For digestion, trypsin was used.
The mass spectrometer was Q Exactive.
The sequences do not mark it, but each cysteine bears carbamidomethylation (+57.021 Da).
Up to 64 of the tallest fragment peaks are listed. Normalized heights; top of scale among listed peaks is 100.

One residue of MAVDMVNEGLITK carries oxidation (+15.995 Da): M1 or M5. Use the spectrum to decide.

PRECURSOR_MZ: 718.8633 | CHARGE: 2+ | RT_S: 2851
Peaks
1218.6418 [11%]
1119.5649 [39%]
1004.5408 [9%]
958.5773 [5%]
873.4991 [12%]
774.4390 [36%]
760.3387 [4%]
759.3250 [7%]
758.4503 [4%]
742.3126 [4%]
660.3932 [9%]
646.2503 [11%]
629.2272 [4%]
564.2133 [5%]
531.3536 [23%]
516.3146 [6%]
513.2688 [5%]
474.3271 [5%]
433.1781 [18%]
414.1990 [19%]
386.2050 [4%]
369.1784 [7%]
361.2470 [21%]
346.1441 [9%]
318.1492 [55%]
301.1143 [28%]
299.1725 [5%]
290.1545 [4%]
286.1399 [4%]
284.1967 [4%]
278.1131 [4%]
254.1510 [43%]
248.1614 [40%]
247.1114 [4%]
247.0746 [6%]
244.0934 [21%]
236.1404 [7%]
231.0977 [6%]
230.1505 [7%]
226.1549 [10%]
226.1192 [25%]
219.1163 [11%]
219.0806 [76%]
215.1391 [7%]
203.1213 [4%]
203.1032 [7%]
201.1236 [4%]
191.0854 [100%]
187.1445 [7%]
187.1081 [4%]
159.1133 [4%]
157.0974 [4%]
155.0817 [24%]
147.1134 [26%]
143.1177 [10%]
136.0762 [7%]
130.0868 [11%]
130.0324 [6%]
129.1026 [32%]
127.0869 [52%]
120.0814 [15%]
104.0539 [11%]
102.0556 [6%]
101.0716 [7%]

On the basis of b2 at 219.0806, b3 at 318.1492 and y10 at 1119.5649, the site that fits is M1, not M5. The modification sits at M1, so the peptide is M[Oxidation]AVDMVNEGLITK.

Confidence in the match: 0.99
Annotation:
y1 +K	147.1134
y2 +T	248.1614
y3 +I	361.2470
y4 +L	474.3271
y5 +G	531.3536
y6 +E	660.3932
y7 +N	774.4390
y8 +V	873.4991
y9 +M	1004.5408
y10 +D	1119.5649
y11 +V	1218.6418
b2 +M[Oxidation]A	219.0806
b3 +V	318.1492
b4 +D	433.1781
b5 +M	564.2133
y1-H2O	129.1026
y1-NH3	130.0868
y2-H2O	230.1505
b2-CH4SO	155.0817
b3-CH4SO	254.1510
b4-CH4SO	369.1784
b7-H2O	759.3250
a2	191.0854
a3	290.1545
int. IT-CO	187.1445
int. IT	215.1391
int. NE	244.0934
int. DM	247.0746
int. GLI	284.1967
int. AVD	286.1399
int. NEG	301.1143
int. VDM	346.1441
int. NEGL	414.1990
imm. E	102.0556
imm. M	104.0539